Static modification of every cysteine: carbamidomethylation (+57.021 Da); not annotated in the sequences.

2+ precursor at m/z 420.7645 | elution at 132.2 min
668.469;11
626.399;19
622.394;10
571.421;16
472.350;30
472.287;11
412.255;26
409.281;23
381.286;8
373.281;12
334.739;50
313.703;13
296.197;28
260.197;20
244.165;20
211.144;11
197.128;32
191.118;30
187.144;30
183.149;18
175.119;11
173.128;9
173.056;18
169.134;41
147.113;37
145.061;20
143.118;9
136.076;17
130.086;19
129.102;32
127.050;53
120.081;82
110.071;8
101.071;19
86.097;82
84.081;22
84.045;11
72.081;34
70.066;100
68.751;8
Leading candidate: GDPVVLLK [almost certain, 99%]
Modified residues: none; Calculated monoisotopic mass: 839.5117 Da; Matched intensity: 60%; Backbone bonds with an ion: 6 of 7; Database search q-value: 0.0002; Source protein: Ribosome-binding protein 1a (rrbp1a, B8A4D7); Protein positions: 551-558; Protein's organism: Danio rerio; Precursor neutral mass: 839.514 Da; Order taken from the database: G1-D2
Matched peaks:
| m/z | ion |
|---|---|
| 70.066 | immonium P |
| 72.081 | immonium V |
| 84.081 | immonium K-NH3 |
| 86.097 | immonium L/I |
| 129.102 | y1-H2O |
| 130.086 | y1-NH3 |
| 145.061 | a2 |
| 147.113 | y1 |
| 169.134 | internal PV-CO |
| 173.056 | b2 |
| 197.128 | internal PV |
| 260.197 | y2 |
| 296.197 | internal PVV |
| 334.739 | y6²⁺ |
| 373.281 | y3 |
| 409.281 | internal PVVL |
| 472.350 | y4 |
| 571.421 | y5 |
| 668.469 | y6 |

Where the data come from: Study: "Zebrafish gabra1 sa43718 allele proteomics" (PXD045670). Species of origin: Danio rerio. Experimental condition: material: whole brain homogenate. Proteolytic enzyme: trypsin. Mass spectrometer: Q Exactive.